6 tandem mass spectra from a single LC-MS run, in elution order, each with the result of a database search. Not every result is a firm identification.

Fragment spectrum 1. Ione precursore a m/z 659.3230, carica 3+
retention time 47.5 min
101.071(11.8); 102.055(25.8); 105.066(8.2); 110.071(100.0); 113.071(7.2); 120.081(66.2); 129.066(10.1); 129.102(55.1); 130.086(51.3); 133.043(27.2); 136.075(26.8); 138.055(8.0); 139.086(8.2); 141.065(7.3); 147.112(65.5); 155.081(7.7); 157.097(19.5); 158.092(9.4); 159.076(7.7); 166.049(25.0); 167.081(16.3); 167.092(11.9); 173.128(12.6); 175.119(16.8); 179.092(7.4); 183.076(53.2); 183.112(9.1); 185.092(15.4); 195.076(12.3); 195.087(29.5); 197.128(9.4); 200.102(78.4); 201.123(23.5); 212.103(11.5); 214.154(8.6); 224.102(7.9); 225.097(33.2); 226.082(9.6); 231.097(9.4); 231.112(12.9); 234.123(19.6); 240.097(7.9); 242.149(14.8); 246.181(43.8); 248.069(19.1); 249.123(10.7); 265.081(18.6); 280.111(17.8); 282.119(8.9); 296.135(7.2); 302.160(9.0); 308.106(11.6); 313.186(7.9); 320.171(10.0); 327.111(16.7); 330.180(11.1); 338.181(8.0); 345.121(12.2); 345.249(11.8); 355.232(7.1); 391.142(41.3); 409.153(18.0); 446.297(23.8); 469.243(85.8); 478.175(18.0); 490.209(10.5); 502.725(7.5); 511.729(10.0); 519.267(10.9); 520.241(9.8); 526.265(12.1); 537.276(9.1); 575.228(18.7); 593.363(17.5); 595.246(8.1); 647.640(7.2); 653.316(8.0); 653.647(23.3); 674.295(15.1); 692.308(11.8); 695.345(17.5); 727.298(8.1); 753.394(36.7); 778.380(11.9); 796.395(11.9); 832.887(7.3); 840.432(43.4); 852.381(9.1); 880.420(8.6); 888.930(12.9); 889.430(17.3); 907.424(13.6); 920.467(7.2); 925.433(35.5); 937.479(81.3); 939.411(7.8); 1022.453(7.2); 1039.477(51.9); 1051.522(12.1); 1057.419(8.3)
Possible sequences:
1. AQLSHGTTENPSC(cam)FTVVK 99%
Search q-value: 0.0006
Termini: one end was not made by the enzyme
Peak assignments: 147.112 -> y1+ | 246.181 -> y2+ | 345.249 -> y3+ | 173.128 -> y3++ | 446.297 -> y4+ | 593.363 -> y5+ | 753.394 -> y6+ | 840.432 -> y7+ | 937.479 -> y8+ | 469.243 -> y8++ | 1051.522 -> y9+ | 526.265 -> y9++ | 888.930 -> y16++ | 200.102 -> b2+ | 313.186 -> b3+ | 537.276 -> b5+ | 695.345 -> b7+ | 796.395 -> b8+ | 925.433 -> b9+ | 1039.477 -> b10+ | 520.241 -> b10++ | 129.102 -> y1-H2O+ | 130.086 -> y1-NH3+ | 880.420 -> y16-NH3++ | 183.076 -> b2-NH3+ | 519.267 -> b5-H2O+ | 778.380 -> b8-H2O+ | 907.424 -> b9-H2O+ | 1022.453 -> b10-NH3+ | 511.729 -> b10-NH3++ | 653.316 -> precursor-H2O+++ | 653.647 -> precursor-NH3+++ | 141.065 -> internal GT-H2O | 157.097 -> internal PS-CO | 159.076 -> internal GT | 167.081 -> internal PS-H2O | 167.092 -> internal HG-CO | 183.112 -> internal LS-H2O | 185.092 -> internal PS | 195.087 -> internal HG | 201.123 -> internal LS | 212.103 -> internal NP | 214.154 -> internal QL-CO | 225.097 -> internal SH | 231.097 -> internal TE | 231.112 -> internal FT-H2O | 242.149 -> internal QL | 248.069 -> internal SC(cam) | 249.123 -> internal FT | 280.111 -> internal C(cam)F-CO | 282.119 -> internal SHG | 296.135 -> internal HGT | 308.106 -> internal C(cam)F | 320.171 -> internal LSH-H2O | 327.111 -> internal PSC(cam)-H2O | 338.181 -> internal LSH | 345.121 -> internal PSC(cam) | 391.142 -> internal C(cam)FT-H2O | 409.153 -> internal C(cam)FT | 692.308 -> internal PSC(cam)FTV | 101.071 -> immonium Q | 102.055 -> immonium E | 110.071 -> immonium H | 120.081 -> immonium F | 133.043 -> immonium C(cam) | 889.430 -> y16++ isotope

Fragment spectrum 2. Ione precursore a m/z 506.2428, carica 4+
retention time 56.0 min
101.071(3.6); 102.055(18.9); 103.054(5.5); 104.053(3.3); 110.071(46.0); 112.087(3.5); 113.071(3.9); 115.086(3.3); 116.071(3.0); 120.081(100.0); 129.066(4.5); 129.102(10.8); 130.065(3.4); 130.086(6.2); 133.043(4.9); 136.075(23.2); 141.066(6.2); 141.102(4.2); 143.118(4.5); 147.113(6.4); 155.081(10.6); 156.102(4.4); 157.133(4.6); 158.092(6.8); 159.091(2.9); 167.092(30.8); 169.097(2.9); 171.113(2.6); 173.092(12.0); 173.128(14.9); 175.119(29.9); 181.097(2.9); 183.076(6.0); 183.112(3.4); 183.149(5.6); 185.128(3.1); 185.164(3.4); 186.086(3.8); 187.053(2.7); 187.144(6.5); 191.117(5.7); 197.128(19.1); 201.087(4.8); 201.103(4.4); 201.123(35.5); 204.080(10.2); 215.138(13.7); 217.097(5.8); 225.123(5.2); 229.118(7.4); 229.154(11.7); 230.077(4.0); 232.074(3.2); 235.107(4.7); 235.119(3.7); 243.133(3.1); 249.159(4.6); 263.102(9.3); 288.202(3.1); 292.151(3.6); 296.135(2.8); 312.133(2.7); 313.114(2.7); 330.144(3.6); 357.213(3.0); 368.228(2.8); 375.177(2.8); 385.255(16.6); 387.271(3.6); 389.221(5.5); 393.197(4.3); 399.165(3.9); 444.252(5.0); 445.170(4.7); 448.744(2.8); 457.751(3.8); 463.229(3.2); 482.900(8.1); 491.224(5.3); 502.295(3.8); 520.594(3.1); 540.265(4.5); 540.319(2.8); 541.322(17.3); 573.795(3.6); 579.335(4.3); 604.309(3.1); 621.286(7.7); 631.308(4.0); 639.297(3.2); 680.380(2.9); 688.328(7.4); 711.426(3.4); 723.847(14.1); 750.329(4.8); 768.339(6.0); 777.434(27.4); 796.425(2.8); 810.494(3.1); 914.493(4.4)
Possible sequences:
1. EAFDIANDTMHPTH(cam)PIR 90%
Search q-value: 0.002
Peak assignments: 175.119 -> y1+ | 288.202 -> y2+ | 385.255 -> y3+ | 579.335 -> y4+ | 680.380 -> y5+ | 777.434 -> y6+ | 389.221 -> y6++ | 914.493 -> y7+ | 457.751 -> y7++ | 573.795 -> y9++ | 631.308 -> y10++ | 688.328 -> y11++ | 723.847 -> y12++ | 482.900 -> y12+++ | 520.594 -> y13+++ | 201.087 -> b2+ | 158.092 -> y1-NH3+ | 368.228 -> y3-NH3+ | 448.744 -> y7-H2O++ | 183.076 -> b2-H2O+ | 330.144 -> b3-H2O+ | 445.170 -> b4-H2O+ | 102.055 -> a1+ | 173.092 -> a2+ | 157.133 -> internal IA-CO | 185.128 -> internal IA | 186.086 -> internal AN | 201.123 -> internal DI-CO | 229.118 -> internal DI | 230.077 -> internal ND | 235.107 -> internal FD-CO | 235.119 -> internal HP | 263.102 -> internal FD | 296.135 -> internal TH(cam) | 104.053 -> immonium M | 110.071 -> immonium H | 112.087 -> immonium R-NH3 | 120.081 -> immonium F

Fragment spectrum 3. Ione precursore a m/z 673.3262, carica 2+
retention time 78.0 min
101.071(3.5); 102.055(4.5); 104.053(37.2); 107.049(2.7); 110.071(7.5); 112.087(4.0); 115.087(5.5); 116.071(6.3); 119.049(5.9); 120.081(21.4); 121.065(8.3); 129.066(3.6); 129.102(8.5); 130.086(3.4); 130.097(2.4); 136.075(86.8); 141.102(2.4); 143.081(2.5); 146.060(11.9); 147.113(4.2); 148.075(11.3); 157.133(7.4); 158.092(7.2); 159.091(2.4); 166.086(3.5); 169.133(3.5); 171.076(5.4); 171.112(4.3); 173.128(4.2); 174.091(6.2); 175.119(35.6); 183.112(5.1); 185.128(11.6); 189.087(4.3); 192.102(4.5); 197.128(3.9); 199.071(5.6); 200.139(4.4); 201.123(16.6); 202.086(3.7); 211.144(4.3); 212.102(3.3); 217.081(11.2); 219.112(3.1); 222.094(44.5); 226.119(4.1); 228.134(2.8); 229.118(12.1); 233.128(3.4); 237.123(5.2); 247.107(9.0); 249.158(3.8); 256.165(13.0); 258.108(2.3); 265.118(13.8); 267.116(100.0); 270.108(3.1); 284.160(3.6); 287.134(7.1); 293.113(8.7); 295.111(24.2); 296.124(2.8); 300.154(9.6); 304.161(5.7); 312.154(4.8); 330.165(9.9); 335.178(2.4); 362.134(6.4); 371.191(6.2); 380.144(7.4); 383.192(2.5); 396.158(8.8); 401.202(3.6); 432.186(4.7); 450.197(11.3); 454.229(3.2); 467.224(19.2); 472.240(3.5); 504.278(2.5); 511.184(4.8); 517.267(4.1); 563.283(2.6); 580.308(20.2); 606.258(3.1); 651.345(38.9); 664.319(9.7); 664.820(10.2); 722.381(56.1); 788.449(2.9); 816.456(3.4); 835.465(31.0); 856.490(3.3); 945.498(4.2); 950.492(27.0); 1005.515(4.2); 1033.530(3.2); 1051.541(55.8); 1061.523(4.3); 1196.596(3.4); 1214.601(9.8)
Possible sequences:
1. MYTDLAAIYER 99%
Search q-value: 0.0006
Source protein: Vacuolar proton pump subunit B (Bma-vha-12, A0A0K0IZ72)
Position in protein: 310-320
Termini: one end was not made by the enzyme
Peak assignments: 175.119 -> y1+ | 304.161 -> y2+ | 467.224 -> y3+ | 580.308 -> y4+ | 651.345 -> y5+ | 722.381 -> y6+ | 835.465 -> y7+ | 950.492 -> y8+ | 1051.541 -> y9+ | 1214.601 -> y10+ | 295.111 -> b2+ | 396.158 -> b3+ | 511.184 -> b4+ | 158.092 -> y1-NH3+ | 287.134 -> y2-NH3+ | 450.197 -> y3-NH3+ | 563.283 -> y4-NH3+ | 1033.530 -> y9-H2O+ | 517.267 -> y9-H2O++ | 1196.596 -> y10-H2O+ | 606.258 -> b5-H2O+ | 267.116 -> a2+ | 664.319 -> precursor-H2O++ | 115.087 -> internal AA-CO | 143.081 -> internal AA | 157.133 -> internal LA-CO | 185.128 -> internal LA | 189.087 -> internal TD-CO | 199.071 -> internal TD-H2O | 201.123 -> internal DL-CO | 217.081 -> internal TD | 229.118 -> internal DL | 237.123 -> internal YT-CO | 247.107 -> internal YT-H2O | 256.165 -> internal LAA | 265.118 -> internal YT | 293.113 -> internal YE | 300.154 -> internal DLA | 312.154 -> internal TDL-H2O | 330.165 -> internal TDL | 362.134 -> internal YTD-H2O | 371.191 -> internal DLAA | 380.144 -> internal YTD | 401.202 -> internal TDLA | 102.055 -> immonium E | 104.053 -> immonium M | 112.087 -> immonium R-NH3 | 136.075 -> immonium Y | 664.820 -> precursor-H2O++ isotope

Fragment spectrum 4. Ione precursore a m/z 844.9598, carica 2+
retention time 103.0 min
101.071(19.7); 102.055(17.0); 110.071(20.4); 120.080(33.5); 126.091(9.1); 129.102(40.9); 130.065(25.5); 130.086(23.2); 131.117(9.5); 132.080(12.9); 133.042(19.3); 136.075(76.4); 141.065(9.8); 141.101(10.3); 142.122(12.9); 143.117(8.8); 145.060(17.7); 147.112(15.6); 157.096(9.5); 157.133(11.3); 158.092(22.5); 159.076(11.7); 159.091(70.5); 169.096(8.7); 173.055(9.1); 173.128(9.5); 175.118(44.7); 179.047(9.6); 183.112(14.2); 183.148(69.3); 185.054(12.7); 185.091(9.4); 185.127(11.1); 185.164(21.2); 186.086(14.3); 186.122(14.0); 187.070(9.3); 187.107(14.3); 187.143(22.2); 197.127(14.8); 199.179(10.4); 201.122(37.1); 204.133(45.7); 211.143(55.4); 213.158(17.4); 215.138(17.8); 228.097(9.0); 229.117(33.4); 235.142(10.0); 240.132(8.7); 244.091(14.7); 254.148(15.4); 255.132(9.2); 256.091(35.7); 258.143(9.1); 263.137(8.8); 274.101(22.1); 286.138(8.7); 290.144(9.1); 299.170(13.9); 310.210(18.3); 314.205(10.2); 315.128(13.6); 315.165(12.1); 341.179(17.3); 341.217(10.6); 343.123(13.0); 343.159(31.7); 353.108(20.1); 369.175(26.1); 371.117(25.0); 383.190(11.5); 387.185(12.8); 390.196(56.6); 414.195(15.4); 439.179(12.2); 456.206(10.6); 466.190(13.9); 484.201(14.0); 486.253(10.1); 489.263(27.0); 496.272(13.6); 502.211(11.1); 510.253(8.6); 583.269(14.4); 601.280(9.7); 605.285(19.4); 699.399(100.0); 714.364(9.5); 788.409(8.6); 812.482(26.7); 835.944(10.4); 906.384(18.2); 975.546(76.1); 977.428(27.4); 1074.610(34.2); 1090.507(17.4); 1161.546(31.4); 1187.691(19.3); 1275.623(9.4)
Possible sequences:
1. IDN(deam)GTLVYIPLVGEGK 70%
Peak assignments: 147.112 -> y1+ | 204.133 -> y2+ | 390.196 -> y4+ | 489.263 -> y5+ | 699.399 -> y7+ | 812.482 -> y8+ | 975.546 -> y9+ | 1074.610 -> y10+ | 1187.691 -> y11+ | 788.409 -> y15++ | 229.117 -> b2+ | 502.211 -> b5+ | 714.364 -> b7+ | 129.102 -> y1-H2O+ | 130.086 -> y1-NH3+ | 186.122 -> y2-H2O+ | 187.107 -> y2-NH3+ | 315.165 -> y3-H2O+ | 484.201 -> b5-H2O+ | 201.122 -> a2+ | 835.944 -> precursor-H2O++ | 244.091 -> internal GEG | 256.091 -> internal N(deam)GT-H2O | 274.101 -> internal N(deam)GT | 286.138 -> internal VGE | 310.210 -> internal PLV | 314.205 -> internal TLV | 343.159 -> internal VGEG | 387.185 -> internal N(deam)GTL | 496.272 -> internal PLVGE | 102.055 -> immonium E | 136.075 -> immonium Y

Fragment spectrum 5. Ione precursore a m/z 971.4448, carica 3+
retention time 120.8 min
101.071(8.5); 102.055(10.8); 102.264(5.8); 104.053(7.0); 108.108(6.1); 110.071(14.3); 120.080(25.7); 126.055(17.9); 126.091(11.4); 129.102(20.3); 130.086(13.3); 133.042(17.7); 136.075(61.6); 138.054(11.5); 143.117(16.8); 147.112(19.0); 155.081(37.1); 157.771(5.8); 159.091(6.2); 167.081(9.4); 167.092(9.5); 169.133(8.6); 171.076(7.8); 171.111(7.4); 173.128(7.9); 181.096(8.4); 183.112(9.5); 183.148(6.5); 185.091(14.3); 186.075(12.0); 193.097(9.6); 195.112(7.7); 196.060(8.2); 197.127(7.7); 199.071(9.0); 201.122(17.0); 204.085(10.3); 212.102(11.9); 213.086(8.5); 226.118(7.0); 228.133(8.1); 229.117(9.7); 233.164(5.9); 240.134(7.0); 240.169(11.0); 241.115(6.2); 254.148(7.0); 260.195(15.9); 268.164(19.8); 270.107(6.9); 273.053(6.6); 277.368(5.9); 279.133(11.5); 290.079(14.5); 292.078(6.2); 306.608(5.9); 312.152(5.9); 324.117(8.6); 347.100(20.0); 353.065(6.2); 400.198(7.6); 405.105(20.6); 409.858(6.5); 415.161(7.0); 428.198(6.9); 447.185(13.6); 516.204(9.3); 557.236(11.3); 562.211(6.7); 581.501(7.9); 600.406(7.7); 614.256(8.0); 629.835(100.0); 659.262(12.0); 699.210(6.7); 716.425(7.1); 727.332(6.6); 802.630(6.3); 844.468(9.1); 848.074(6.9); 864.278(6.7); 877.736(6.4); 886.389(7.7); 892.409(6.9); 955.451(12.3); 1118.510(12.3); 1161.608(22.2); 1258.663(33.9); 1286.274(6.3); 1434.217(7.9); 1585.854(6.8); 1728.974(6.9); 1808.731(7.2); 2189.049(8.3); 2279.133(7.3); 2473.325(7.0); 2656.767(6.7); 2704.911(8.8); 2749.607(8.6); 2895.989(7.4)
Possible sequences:
1. VEPGLC(cam)EGLYMC(cam)EDPPGYEDLNILK isolated at M+1 90%
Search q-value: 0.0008
Source protein: Phosphoglycerate mutase family protein (Bm6322, A0A4E9FJB8)
Position in protein: 87-111
Peak assignments: 147.112 -> y1+ | 260.195 -> y2+ | 600.406 -> y5+ | 844.468 -> y7+ | 1161.608 -> y10+ | 1258.663 -> y11+ | 629.835 -> y11++ | 229.117 -> b2+ | 955.451 -> b9+ | 1118.510 -> b10+ | 129.102 -> y1-H2O+ | 130.086 -> y1-NH3+ | 201.122 -> a2+ | 268.164 -> internal PGL | 347.100 -> internal C(cam)EG | 405.105 -> internal C(cam)ED | 447.185 -> internal PGYE | 557.236 -> internal PGLC(cam)E | 562.211 -> internal PGYED | 614.256 -> internal PGLC(cam)EG | 659.262 -> internal PPGYED | 102.055 -> immonium E | 104.053 -> immonium M | 133.042 -> immonium C(cam) | 136.075 -> immonium Y

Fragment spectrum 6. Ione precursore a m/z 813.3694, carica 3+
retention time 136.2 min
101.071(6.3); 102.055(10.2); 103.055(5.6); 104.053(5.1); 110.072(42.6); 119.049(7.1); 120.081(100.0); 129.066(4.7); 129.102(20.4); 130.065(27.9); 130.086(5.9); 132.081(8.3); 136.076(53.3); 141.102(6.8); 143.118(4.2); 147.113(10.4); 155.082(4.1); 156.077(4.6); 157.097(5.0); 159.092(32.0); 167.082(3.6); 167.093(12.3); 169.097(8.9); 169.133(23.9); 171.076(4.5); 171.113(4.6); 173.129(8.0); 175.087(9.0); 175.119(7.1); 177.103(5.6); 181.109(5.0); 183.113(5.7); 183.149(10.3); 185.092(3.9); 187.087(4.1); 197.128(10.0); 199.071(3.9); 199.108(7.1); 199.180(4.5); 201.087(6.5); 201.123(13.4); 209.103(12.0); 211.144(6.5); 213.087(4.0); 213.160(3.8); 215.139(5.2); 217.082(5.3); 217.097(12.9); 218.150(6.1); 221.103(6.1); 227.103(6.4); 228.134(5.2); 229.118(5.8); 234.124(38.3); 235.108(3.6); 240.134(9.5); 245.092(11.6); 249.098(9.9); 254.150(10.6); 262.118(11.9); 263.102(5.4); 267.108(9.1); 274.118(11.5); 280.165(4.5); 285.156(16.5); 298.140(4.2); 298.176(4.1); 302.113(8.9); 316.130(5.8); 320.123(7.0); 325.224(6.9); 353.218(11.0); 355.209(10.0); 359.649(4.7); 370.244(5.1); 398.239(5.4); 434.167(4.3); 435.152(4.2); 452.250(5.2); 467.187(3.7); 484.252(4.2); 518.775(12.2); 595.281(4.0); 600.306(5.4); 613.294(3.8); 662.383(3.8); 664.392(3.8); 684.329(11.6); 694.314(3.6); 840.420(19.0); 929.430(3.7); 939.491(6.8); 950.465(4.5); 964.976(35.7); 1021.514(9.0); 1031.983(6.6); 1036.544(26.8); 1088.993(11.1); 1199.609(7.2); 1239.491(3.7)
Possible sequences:
1. NFDGFDLDWEYPVGVAEEHAK 99%
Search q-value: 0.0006
Termini: one end was not made by the enzyme
Peak assignments: 147.113 -> y1+ | 218.150 -> y2+ | 355.209 -> y3+ | 484.252 -> y4+ | 613.294 -> y5+ | 684.329 -> y6+ | 840.420 -> y8+ | 939.491 -> y9+ | 1036.544 -> y10+ | 518.775 -> y10++ | 1199.609 -> y11+ | 600.306 -> y11++ | 929.430 -> y16++ | 1088.993 -> y19++ | 262.118 -> b2+ | 434.167 -> b4+ | 1239.491 -> b10+ | 129.102 -> y1-H2O+ | 130.086 -> y1-NH3+ | 201.123 -> y2-NH3+ | 595.281 -> y5-H2O+ | 245.092 -> b2-NH3+ | 234.124 -> a2+ | 143.118 -> internal VA-CO | 157.097 -> internal VG | 169.133 -> internal PV-CO | 171.113 -> internal VA | 181.109 -> internal HA-CO | 197.128 -> internal PV | 201.087 -> internal AE | 209.103 -> internal HA | 228.134 -> internal GVA | 229.118 -> internal DL | 235.108 -> internal FD-CO | 249.098 -> internal EH-H2O | 254.150 -> internal PVG | 263.102 -> internal FD | 267.108 -> internal EH | 274.118 -> internal DW-CO | 302.113 -> internal DW | 316.130 -> internal WE | 320.123 -> internal FDG | 353.218 -> internal PVGV | 435.152 -> internal DGFD | 467.187 -> internal AEEH | 102.055 -> immonium E | 110.072 -> immonium H | 120.081 -> immonium F | 136.076 -> immonium Y | 159.092 -> immonium W

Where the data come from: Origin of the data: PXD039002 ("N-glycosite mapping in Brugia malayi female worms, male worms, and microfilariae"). The sample was taken from Brugia malayi. Recorded for this sample: material: microfilariae; time: microfilariae; treatment: PNGase F deglycosylation in 18O water; extract: total tryptic peptides (no enrichment). Protease: trypsin. The measurements used Q Exactive as the mass spectrometer and HCD for fragmentation.